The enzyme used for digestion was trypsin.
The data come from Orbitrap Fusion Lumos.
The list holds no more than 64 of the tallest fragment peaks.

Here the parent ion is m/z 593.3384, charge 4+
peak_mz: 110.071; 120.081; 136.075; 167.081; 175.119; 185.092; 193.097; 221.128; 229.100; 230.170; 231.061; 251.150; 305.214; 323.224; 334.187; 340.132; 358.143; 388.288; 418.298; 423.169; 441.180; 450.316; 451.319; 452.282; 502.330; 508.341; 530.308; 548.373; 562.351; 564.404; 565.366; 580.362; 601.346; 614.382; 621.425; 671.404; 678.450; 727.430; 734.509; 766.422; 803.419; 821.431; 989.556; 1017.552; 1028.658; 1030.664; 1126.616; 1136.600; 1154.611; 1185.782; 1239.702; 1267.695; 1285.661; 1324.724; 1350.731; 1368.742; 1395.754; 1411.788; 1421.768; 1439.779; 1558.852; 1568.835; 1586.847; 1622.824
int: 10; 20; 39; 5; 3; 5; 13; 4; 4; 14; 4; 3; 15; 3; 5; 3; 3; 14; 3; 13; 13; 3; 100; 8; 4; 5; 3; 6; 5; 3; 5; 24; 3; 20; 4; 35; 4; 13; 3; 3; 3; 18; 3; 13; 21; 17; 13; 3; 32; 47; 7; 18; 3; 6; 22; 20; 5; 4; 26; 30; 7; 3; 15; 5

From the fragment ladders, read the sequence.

The precursor sits at m/z 593.3384 with charge 4+, so the neutral mass is 2369.324 Da.

y ions: C-terminus first, starting mass water plus a proton (19.018):
y1 451.319: +432.301 = K(+304.21)
y2 614.382: +163.063 = Y
y3 671.404: +57.022 = G
How far from the last y ion to MH+? 1698.93 = residues left unassigned

Starting from a proton (1.007), the b series reads from the N-terminus:
b2 231.061: +230.054 = possibly D + D
b(n) 821.431: +590.370 = residues left unassigned
b(n) 1017.552: +196.121 = possibly P + V
b(n) 1154.611: +137.059 = H
b(n) 1267.695: +113.084 = L/I
b(n) 1368.742: +101.047 = T
b(n) 1439.779: +71.037 = A
b(n) 1586.847: +147.068 = F

From b 1586.847, y 671.404 and the neutral mass: 113.09 = L/I

So far the sequence reads [230.054][590.370][196.121]HLTAFLGYK(+304.21), with masses in place of the unread parts. Mass does not tell L from I, so L stands for either.

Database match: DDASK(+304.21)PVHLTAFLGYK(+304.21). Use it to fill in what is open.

DD accounts for the 230.054 gap (calc. 230.054).
ASK(+304.21) accounts for the 590.370 gap (calc. 590.371).
PV accounts for the 196.121 gap (calc. 196.121).
Calculated mass 2369.324 Da; observed 2369.324 Da.

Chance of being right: 99%
Peak annotations: 451.319: y1 +K(+304.21), 614.382: y2 +Y, 671.404: y3 +G, 231.061: b2 +DD, 821.431: b5 +ASK(+304.21), 1017.552: b7 +PV, 1154.611: b8 +H, 1267.695: b9 +L, 1368.742: b10 +T, 1439.779: b11 +A, 1586.847: b12 +F, 803.419: b5-H2O, 1136.600: b8-H2O, 1350.731: b10-H2O, 1421.768: b11-H2O, 1568.835: b12-H2O, 989.556: a7, 1126.616: a8, 1239.702: a9, 1411.788: a11, 1558.852: a12, 251.150: int. HL, 334.187: int. PVH, 110.071: immonium H, 120.081: immonium F, 136.075: immonium Y, 305.214: cleaved tag